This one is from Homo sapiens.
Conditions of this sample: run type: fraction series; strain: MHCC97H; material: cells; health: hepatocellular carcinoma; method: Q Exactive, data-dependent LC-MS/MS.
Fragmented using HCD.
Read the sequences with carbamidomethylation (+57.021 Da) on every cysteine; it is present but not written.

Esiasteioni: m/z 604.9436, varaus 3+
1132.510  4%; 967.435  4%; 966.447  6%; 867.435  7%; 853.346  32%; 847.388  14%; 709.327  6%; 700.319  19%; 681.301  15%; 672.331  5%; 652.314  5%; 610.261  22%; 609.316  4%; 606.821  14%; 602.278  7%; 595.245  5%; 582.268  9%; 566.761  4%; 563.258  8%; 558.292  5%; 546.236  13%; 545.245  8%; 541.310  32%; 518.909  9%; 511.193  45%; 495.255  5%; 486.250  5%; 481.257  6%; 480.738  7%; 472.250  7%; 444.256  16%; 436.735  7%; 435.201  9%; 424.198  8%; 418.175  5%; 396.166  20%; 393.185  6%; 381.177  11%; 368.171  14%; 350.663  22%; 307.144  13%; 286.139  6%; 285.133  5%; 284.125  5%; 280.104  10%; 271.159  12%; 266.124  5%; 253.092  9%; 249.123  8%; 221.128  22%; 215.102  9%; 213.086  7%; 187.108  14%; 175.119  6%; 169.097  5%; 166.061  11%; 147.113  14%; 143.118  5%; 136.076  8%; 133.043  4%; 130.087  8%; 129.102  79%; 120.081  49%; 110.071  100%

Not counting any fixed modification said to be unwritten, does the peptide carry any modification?
Yes, this peptide has cyclisation to pyroglutamate on the N-terminus.

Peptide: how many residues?
The peptide has 15 residues.

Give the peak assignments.
147.113 -> y1 +K, 307.144 -> y2 +C, 435.201 -> y3 +Q, 563.258 -> y4 +Q, 700.319 -> y5 +H, 350.663 -> y5++, 847.388 -> y6 +F, 424.198 -> y6++, 480.738 -> y7++ +I, 1132.510 -> y9 +GD, 566.761 -> y9++, 602.278 -> y10++ +A, 709.327 -> y12++ +DV, 518.909 -> y13+++ +H, 396.166 -> b3 +[-17.0265]-QFH, 511.193 -> b4 +D, 610.261 -> b5 +V, 681.301 -> b6 +A, 853.346 -> b8 +GD, 129.102 -> y1-H2O, 130.087 -> y1-NH3, 418.175 -> y3-NH3, 546.236 -> y4-NH3, 368.171 -> a3, 582.268 -> a5, 187.108 -> internal DV-CO, 215.102 -> internal DV, 253.092 -> internal HD, 266.124 -> internal HQ, 285.133 -> internal FH, 286.139 -> internal DVA, 110.071 -> immonium H, 120.081 -> immonium F, 133.043 -> immonium C(cam)

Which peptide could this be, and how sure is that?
{"[-17.0265]-QFHDVAGDIFHQQCK": "99%"}